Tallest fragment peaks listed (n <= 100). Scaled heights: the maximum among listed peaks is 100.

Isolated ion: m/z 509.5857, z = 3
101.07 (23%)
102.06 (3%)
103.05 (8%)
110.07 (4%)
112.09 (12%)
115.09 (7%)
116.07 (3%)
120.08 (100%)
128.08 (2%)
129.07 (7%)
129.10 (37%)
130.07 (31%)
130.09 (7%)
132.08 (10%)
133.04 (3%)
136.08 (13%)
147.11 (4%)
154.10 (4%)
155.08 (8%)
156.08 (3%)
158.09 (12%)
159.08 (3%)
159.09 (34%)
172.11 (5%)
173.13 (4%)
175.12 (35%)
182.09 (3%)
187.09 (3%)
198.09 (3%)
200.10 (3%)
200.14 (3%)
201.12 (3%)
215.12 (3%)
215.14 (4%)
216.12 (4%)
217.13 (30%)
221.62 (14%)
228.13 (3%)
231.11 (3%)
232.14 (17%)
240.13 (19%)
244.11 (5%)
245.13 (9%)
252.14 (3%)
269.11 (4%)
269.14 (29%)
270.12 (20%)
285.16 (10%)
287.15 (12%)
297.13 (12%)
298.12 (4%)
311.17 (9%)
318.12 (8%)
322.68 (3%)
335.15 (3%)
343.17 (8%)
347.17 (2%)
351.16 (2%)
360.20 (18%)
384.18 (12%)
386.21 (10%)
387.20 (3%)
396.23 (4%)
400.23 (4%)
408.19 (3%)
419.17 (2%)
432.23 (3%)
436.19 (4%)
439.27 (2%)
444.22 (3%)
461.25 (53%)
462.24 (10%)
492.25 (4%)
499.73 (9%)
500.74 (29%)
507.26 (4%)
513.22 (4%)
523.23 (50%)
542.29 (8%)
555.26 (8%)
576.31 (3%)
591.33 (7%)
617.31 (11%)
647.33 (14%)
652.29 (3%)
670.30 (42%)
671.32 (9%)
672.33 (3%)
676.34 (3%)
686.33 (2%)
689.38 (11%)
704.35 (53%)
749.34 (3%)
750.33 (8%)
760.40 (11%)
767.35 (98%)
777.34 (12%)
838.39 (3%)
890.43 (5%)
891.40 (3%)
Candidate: EKGVQFAPFSTC[Carbamidomethyl]R, almost certain
Modified residues: carbamidomethylation on C12 | Theoretical neutral mass: 1525.7347 Da | Mass error: +0.3 ppm | Intensity explained: 40% | Bonds covered: 8 of 12 | From protein: Alkyldihydroxyacetonephosphate synthase, peroxisomal (AGPS, O00116) | Position in protein: 554-566 | Protein's organism: Homo sapiens
Fragment assignments: 101.07 (imm. Q), 102.06 (a1), 112.09 (imm. R-NH3), 120.08 (imm. F), 133.04 (imm. C(cam)), 158.09 (y1-NH3), 175.12 (y1), 240.13 (b2-H2O), 285.16 (int. GVQ), 318.12 (y2-NH3), 335.15 (y2), 384.18 (y6(2+)), 396.23 (b4-H2O), 419.17 (y3-NH3), 432.23 (int. GVQF), 436.19 (y3), 523.23 (y4), 542.29 (b5), 652.29 (y5-H2O), 670.30 (y5), 672.33 (b6-NH3), 749.34 (y6-H2O), 750.33 (y6-NH3), 760.40 (b7), 767.35 (y6), 838.39 (y7)
Probable second peptide in the scan: QWGWTQGR [z=2] - 232.14 (y2), 360.20 (y3), 461.25 (y4), 704.35 (y6), 890.43 (y7)

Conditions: Organism(s): Homo sapiens. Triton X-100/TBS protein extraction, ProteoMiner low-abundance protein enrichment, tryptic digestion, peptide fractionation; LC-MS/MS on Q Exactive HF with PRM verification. Experimental condition: material: colon tissue; method: LC-MS/MS, Q Exactive HF. Protease for the digest: trypsin. Fragment ions were generated by HCD.